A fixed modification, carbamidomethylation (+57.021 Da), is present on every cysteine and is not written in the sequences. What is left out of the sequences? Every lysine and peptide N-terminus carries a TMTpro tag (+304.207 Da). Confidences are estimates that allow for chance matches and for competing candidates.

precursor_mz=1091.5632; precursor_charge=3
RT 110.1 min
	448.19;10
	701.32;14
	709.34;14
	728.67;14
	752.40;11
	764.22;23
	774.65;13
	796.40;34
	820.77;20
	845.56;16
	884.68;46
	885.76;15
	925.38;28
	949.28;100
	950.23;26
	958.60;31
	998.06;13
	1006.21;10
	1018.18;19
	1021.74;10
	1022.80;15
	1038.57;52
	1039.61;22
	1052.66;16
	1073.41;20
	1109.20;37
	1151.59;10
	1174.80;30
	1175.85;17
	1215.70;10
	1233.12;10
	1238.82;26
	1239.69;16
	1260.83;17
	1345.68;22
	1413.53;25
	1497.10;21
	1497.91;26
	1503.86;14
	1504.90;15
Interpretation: TALALAITDSELSDEEASILESGGFSVSR
Confidence in the match: 0.90
Precursor error: +1.4 ppm
Backbone bonds with an ion: 11 of 28
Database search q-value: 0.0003
Protein match: Reticulophagy regulator 2 (RETREG2, Q8NC44)
Taxon: Homo sapiens
Order not fixed by the main ion series: T1-L5, T8-L12, S13-A17, G23-F25, S26-R29
Fragment ions:
y(4)+	448.19
y(7)+	709.34
b(12)++	752.40
b(5)+	774.65
y(8)+	796.40
b(6)+	845.56
y(9)+	925.38
b(7)+	958.60
b(17)++	1018.18
y(10)+	1038.57
y(10)+ iso1	1039.61
b(18)-H2O++	1052.66
b(19)-H2O++	1109.20
y(11)+	1151.59
b(20)++ or b(9)+	1174.80
b(25)++	1413.53
b(12)+	1503.86
b(12)+ iso1	1504.90

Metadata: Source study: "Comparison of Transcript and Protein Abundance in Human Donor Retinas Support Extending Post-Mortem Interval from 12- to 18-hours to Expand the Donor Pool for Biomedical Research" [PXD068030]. The sample was taken from Homo sapiens. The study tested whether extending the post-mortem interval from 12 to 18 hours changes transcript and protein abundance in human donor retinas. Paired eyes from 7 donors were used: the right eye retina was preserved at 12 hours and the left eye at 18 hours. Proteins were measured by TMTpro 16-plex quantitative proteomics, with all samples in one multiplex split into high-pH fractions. Retina punches were lysed in SDS/TEAB by bead beating and sonication, then S-Trap trypsin digested and TMTpro 16-plex labelled. The mixture was split into 20 online high-pH fractions, then run on low-pH 140-min RP LC on an Orbitrap Eclipse with SPS-MS3. Sample conditions: material: retina (macular punch inferior to fovea); mixed in multiplex: post-mortem interval 12 h and 18 h, 7 donors; fraction: high pH fraction 23% acetonitrile. Digestion enzyme: trypsin. The instrument in this experiment was Orbitrap Eclipse; ions were fragmented by CID. Fragment m/z values are accurate only to about 0.5.